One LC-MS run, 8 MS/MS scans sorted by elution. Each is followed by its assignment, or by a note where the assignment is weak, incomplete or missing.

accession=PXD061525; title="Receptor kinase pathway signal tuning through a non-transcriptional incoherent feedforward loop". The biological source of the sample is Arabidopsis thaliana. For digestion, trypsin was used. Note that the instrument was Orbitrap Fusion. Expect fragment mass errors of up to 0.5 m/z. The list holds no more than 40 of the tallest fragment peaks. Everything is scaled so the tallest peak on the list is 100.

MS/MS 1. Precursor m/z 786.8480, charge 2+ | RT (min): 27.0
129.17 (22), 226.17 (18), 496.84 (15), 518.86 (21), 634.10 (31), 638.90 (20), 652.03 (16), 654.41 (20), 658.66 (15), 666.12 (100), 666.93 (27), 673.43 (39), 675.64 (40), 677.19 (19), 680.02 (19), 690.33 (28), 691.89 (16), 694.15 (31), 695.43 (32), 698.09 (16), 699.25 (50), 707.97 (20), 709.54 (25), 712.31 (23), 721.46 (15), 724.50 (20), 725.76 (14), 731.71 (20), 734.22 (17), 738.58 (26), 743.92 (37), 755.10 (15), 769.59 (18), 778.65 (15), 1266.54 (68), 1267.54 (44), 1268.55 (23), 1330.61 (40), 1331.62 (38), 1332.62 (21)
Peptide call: NKPGGFSSMGSM[+15.9949]GSGR (prob. 30%) or NKPGGFSSM[+15.9949]GSMGSGR (prob. 30%)
Ions assigned (top candidate):
b2-NH3	226.17
y14^2+	666.12
prec-NH3^2+	778.65
y14	1330.61
y14 isotope	1331.62

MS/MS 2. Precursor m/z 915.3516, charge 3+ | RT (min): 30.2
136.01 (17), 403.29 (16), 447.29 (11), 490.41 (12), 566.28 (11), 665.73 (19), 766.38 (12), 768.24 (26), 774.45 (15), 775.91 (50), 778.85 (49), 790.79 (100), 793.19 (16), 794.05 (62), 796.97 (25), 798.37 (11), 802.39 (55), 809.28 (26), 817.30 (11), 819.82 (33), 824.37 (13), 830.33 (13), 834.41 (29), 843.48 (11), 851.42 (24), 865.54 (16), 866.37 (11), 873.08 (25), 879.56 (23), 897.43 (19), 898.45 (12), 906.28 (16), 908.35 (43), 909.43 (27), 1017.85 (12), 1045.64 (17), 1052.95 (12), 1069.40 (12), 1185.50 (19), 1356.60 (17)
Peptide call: DC[+57.0215]SEGGGGYGGGGGGYGGGGGYGGGGGGYGGGGR (prob. 60%)
Ions assigned:
immonium Y	136.01
y5	403.29
y6	566.28
b20^2+	809.28
y21^2+	817.30
y11-NH3	834.41
y11	851.42
y12	908.35
y12 isotope	909.43
y15	1185.50
y18	1356.60

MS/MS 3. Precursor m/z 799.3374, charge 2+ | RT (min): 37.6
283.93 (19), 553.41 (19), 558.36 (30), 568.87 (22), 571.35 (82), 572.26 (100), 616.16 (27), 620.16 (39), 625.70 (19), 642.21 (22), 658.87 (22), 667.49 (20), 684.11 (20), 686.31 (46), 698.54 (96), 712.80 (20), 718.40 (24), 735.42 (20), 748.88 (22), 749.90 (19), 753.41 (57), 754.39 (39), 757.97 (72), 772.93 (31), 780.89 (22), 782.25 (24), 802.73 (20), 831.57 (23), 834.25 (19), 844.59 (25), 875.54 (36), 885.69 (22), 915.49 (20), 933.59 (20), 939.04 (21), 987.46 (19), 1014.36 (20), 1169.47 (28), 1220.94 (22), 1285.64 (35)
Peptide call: ALEDTEGM[+15.9949]DWC[+57.0215]VR (prob. 90%)
Modified residues: oxidation on M8 and carbamidomethylation on C11 | Formula: C65H100N18O25S2
Ions assigned:
y4	620.16
y5	735.42
y7	939.04
y9	1169.47

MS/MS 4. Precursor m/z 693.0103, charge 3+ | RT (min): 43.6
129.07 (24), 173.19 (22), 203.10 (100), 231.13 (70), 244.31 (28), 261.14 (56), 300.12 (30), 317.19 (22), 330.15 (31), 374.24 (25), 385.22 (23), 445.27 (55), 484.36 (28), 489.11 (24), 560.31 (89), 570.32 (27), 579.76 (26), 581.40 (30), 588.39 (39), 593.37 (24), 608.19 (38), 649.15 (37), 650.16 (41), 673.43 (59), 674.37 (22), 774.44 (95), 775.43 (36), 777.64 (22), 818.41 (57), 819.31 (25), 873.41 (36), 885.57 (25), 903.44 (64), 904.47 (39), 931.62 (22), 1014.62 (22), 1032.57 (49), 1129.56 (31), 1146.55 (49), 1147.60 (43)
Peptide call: MVVTASNDLNEETIDALNK (prob. 99%)
Modified residues: none | Formula: C86H145N23O34S
Ions assigned:
y1-H2O	129.07
a2	203.10
b2	231.13
y2	261.14
b3	330.15
y3	374.24
y4	445.27
b5-H2O	484.36
y5	560.31
y6	673.43
y6 isotope	674.37
y7	774.44
y7 isotope	775.43
b8	818.41
b8 isotope	819.31
y8	903.44
y8 isotope	904.47
y9	1032.57
y10	1146.55
y10 isotope	1147.60

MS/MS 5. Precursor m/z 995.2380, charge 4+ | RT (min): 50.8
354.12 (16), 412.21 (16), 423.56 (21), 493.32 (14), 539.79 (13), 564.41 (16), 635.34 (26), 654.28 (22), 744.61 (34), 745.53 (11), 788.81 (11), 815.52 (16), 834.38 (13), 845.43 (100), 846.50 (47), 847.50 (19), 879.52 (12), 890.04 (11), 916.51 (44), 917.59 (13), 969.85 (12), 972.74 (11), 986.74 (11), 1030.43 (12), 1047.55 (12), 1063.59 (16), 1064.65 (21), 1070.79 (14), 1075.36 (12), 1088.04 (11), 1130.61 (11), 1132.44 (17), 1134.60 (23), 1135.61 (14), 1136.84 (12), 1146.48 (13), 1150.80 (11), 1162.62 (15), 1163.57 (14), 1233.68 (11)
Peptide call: VDKETLEM[+15.9949]LASLGMSDTPGISAVEPQQAM[+15.9949]APIAAFGGGR (prob. 45%) or VDKETLEMLASLGM[+15.9949]SDTPGISAVEPQQAM[+15.9949]APIAAFGGGR (prob. 35%) or VDKETLEM[+15.9949]LASLGM[+15.9949]SDTPGISAVEPQQAMAPIAAFGGGR (prob. 10%)
Species: Arabidopsis thaliana
Ions assigned (top candidate):
y5	493.32
y6	564.41
y7	635.34
y15^2+	744.61
b7	815.52
y9	845.43
y9 isotope	846.50
y10	916.51
y10 isotope	917.59
a9	1047.55
y11	1063.59
b22^2+	1132.44
y12	1134.60
y12 isotope	1135.61
b10	1146.48
b11	1233.68

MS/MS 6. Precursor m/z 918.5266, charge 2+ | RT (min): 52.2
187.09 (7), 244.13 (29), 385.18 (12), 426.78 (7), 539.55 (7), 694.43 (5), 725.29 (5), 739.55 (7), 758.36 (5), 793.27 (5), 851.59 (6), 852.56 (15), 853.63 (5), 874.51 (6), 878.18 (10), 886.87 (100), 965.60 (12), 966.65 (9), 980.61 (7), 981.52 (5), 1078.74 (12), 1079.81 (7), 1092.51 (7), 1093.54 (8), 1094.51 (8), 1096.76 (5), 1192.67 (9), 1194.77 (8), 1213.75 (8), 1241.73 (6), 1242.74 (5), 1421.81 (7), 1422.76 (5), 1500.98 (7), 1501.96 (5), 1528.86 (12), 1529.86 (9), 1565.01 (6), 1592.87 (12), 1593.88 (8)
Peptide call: RIDLIQIIIYM[+15.9949]GFPK (prob. 99%)
Modified residues: oxidation on M11 | Formula: C87H142N20O21S | Species: Arabidopsis thaliana
Ions assigned:
y2	244.13
b3	385.18
b7^2+	426.78
b6	739.55
y6	758.36
b7	852.56
b7 isotope	853.63
b8	965.60
b8 isotope	966.65
b9	1078.74
b9 isotope	1079.81
a10	1213.75
b10	1241.73
b10 isotope	1242.74
b13	1592.87
b13 isotope	1593.88

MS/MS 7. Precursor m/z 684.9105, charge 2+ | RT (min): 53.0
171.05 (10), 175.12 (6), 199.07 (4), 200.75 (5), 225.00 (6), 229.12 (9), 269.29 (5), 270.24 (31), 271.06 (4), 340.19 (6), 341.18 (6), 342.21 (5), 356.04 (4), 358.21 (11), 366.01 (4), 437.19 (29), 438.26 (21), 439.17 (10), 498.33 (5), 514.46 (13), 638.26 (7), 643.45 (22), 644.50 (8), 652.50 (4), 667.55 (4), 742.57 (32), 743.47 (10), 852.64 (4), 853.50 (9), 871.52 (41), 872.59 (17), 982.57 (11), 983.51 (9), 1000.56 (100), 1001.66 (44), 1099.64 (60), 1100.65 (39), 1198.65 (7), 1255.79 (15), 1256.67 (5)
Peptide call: LGVVEEVELLLR (prob. 99%)
Modified residues: none | Formula: C62H109N15O19
Ions assigned:
b2	171.05
y1	175.12
b3	270.24
a4	341.18
b5	498.33
y4	514.46
y5	643.45
y5 isotope	644.50
y6	742.57
y6 isotope	743.47
y7-H2O	853.50
y7	871.52
y7 isotope	872.59
y8-H2O	982.57
y8	1000.56
y8 isotope	1001.66
y9	1099.64
y9 isotope	1100.65
y10	1198.65
y11	1255.79
y11 isotope	1256.67

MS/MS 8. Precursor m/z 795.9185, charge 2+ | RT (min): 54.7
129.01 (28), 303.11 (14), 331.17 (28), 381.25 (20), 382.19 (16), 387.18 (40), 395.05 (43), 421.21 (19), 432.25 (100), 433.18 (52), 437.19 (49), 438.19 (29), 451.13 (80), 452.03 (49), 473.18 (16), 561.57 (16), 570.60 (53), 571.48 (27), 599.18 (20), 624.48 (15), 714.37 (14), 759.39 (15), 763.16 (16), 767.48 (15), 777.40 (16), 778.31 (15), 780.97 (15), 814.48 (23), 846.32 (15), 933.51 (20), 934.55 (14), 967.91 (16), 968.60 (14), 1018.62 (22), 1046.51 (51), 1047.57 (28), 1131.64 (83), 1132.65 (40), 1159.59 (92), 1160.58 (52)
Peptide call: RFGLEGGESLIPGMK (prob. 90%)
Modified residues: none | Formula: C70H115N19O21S
Ions assigned:
a1 or y1-H2O	129.01
y4	432.25
b8	846.32
b9	933.51
b9 isotope	934.55
a10	1018.62
b10	1046.51
b10 isotope	1047.57
b11	1159.59
b11 isotope	1160.58